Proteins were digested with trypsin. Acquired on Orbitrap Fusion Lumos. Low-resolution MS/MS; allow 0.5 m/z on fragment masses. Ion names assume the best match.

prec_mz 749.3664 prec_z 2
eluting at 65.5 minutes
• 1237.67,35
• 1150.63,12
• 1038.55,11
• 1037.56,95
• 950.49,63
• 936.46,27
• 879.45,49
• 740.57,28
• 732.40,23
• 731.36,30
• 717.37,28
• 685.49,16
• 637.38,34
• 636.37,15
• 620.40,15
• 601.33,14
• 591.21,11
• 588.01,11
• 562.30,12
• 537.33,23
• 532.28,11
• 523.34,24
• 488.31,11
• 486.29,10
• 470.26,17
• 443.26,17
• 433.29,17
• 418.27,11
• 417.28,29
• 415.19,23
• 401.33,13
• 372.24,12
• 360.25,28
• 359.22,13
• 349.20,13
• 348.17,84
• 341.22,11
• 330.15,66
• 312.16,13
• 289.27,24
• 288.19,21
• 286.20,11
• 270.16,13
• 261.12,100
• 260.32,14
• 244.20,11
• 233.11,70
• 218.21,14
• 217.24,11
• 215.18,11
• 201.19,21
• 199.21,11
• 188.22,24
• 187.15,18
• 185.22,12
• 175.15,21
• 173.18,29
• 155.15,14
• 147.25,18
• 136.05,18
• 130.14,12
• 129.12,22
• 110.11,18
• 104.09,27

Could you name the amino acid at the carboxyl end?
K (lysine).

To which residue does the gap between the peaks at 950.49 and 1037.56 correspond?
A difference of 87.07 is observed; it matches serine (S), residue mass 87.03.

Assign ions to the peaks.
147.25 -> y1, 218.21 -> y2, 289.27 -> y3, 360.25 -> y4, 523.34 -> y5, 637.38 -> y6, 879.45 -> y8, 950.49 -> y9, 1037.56 -> y10, 1150.63 -> y11, 1237.67 -> y12, 261.12 -> b2, 348.17 -> b3, 129.12 -> y1-H2O, 201.19 -> y2-NH3, 330.15 -> b3-H2O, 443.26 -> b4-H2O, 601.33 -> b6-H2O, 233.11 -> a2, 433.29 -> a4, 591.21 -> a6, 740.57 -> precursor-H2O++, 136.05 -> Imm-Y, 1038.55 -> y10 isotope

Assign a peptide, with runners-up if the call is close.
* MESLSAEINYAAAK: 0.99

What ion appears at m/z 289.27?
m/z 289.27 is identified as y3, representing the last 3 residues (AAK), charge 1+.